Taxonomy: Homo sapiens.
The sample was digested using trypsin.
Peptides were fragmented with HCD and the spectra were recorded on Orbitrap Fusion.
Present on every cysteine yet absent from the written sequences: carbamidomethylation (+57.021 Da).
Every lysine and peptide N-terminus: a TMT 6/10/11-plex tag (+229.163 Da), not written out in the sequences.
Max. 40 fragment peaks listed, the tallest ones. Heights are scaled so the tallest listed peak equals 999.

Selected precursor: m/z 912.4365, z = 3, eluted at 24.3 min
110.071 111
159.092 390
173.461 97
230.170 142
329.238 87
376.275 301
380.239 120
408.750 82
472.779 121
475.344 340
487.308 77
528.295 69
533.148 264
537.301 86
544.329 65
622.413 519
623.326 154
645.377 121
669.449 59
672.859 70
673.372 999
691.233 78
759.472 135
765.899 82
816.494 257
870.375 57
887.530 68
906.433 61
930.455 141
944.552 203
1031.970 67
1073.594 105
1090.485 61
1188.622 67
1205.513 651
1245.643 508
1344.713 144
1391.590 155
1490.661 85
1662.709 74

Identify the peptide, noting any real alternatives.
VGTGEPCCDWVGDEGAGHFVK, probability 99%

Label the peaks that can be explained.
y1 (376.275), y2 (475.344), y3 (622.413), y4 (759.472), y4^2 (380.239), y5 (816.494), y5^2 (408.750), y6 (887.530), y7 (944.552), y7^2 (472.779), y8 (1073.594), y8^2 (537.301), y9 (1188.622), y10 (1245.643), y10^2 (623.326), y11 (1344.713), y11^2 (672.859), y12^2 (765.899), y16^2 (1031.970), b1 (329.238), b3 (487.308), b4 (544.329), b5 (673.372), b7 (930.455), b8 (1090.485), b9 (1205.513), b10 (1391.590), b11 (1490.661), b13 (1662.709), y8-18^2 (528.295), a5 (645.377), p-18^3 (906.433), PCCD internal (533.148), imm. H (110.071), imm. W (159.092), tag ion (230.170)

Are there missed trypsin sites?
Zero missed sites.

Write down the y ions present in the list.
y1, y2, y3, y4, y5, y6, y7, y8, y9, y10, y11, y12 and y16.